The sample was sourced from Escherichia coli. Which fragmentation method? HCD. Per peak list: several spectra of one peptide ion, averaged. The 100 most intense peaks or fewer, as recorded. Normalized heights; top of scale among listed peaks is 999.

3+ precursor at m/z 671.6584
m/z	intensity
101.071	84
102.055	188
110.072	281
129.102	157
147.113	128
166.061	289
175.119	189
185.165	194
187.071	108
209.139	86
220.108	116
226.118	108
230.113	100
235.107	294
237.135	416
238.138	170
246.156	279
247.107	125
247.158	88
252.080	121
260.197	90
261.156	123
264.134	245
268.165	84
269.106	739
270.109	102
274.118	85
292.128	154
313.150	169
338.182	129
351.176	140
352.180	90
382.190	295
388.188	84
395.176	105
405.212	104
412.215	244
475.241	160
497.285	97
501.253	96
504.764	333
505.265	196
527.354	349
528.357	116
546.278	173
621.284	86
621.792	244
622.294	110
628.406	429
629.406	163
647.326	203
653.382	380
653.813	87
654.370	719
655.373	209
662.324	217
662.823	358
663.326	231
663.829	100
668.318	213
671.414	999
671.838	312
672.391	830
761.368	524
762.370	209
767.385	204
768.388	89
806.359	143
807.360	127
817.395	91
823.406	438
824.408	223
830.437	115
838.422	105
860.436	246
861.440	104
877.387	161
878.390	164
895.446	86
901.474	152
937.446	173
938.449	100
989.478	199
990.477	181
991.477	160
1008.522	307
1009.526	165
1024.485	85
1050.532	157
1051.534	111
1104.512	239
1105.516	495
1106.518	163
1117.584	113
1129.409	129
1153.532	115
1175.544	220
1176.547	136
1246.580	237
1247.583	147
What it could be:
#1 MHITQGVAGEEVNTAHYR: confident, 99%
Modified residues: none
Backbone bonds with an ion: 14 of 17
Residues whose order the peaks leave open: M1-H2, T4-G6
Fragment annotation: [(269.11, "b2"), (761.37, "y6"), (382.19, "b3"), (110.07, "imm. H"), (860.44, "y7"), (1246.58, "y11"), (1175.54, "y10"), (668.32, "b6"), (762.37, "y6 13C"), (767.39, "b7"), (647.33, "y5"), (989.48, "y8"), (175.12, "y1"), (102.06, "imm. E"), (990.48, "y8 13C"), (546.28, "y4"), (475.24, "y3"), (991.48, "y8 13C2"), (1247.58, "y11 13C"), (1176.55, "y10 13C"), (338.18, "y2"), (1153.53, "b11"), (838.42, "b8"), (861.44, "y7 13C"), (270.11, "b2 13C"), (768.39, "b7 13C"), (895.45, "b9"), (1024.49, "b10"), (101.07, "imm. Q")]